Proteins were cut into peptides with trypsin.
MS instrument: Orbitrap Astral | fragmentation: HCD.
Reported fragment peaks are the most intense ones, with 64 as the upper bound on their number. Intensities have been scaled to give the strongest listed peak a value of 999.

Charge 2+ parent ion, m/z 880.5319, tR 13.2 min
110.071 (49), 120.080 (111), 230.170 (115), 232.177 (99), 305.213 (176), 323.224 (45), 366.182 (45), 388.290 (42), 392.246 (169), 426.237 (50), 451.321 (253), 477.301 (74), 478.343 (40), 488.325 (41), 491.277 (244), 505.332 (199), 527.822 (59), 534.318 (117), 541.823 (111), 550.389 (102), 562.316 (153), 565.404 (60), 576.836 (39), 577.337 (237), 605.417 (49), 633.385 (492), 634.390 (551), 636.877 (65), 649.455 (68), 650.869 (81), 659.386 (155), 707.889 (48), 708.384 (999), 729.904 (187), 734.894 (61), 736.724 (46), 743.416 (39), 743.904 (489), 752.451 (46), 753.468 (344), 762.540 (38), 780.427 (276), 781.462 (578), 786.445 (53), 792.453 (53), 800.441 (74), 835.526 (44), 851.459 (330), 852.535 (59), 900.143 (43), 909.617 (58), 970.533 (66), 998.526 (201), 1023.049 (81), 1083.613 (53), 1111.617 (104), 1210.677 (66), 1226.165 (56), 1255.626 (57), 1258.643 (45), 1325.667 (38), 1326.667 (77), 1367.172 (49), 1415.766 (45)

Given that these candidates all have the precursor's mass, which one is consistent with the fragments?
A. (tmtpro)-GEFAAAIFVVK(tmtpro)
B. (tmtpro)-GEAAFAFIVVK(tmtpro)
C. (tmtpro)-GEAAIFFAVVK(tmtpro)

The answer is B.

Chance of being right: 99%
Fragment annotation:
imm. F 120.08
intact tag 305.21
internal FAF 366.18
y(1)+ 451.32
b(2)+ 491.28
a(3)+ 534.32
y(2)+ 550.39
b(3)+ 562.32
y(3)+ 649.46
y(4)+ 762.54
b(5)+ 780.43
b(6)+ 851.46
y(5)+ 909.62
a(7)+ 970.53
b(7)+ 998.53
a(8)+ 1083.61
b(8)+ 1111.62
b(9)+ 1210.68